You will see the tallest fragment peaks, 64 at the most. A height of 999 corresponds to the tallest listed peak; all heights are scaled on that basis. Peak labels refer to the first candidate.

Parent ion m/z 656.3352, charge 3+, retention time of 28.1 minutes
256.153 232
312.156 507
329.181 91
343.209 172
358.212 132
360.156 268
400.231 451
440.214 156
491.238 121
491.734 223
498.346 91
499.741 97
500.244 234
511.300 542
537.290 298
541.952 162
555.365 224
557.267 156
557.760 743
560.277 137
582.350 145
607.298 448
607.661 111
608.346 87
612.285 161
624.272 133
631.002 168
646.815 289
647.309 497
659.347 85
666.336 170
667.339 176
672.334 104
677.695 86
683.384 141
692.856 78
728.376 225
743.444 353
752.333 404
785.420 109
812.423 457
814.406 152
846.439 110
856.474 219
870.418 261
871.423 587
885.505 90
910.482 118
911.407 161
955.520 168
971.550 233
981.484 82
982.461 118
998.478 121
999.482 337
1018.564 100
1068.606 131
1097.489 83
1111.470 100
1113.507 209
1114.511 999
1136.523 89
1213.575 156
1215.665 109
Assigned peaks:
ion	m/z
y4	498.346
y5 +G	555.365
y7 +ST	743.444
y9 +DL	971.550
y11 +PF	1215.665
y11++	608.346
b6	624.272
b7 +Q	752.333
b10 +PFD	1111.470
b12-H2O++	647.309
Putative peptide: ATHDAQQPFDLSTGPLLR
Assignment confidence: 0.90
Chemical formula: C86H135N25O28 | Mass error: -3.6 ppm | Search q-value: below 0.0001 | Protein: Non-ribosomal peptide synthetase/polyketide synthase (MXAN_3779, Q1D5W2) | Protein positions: 11997-12014 | Protein's organism: Myxococcus xanthus | Precursor neutral mass: 1965.984 Da

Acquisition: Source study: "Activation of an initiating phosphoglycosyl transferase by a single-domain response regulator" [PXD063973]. Biological source: Myxococcus xanthus DK 1622. Sample conditions: strain: DK1622 background; material: cells. Protein cleavage by trypsin. How were the spectra acquired? On Orbitrap Exploris 480, using HCD.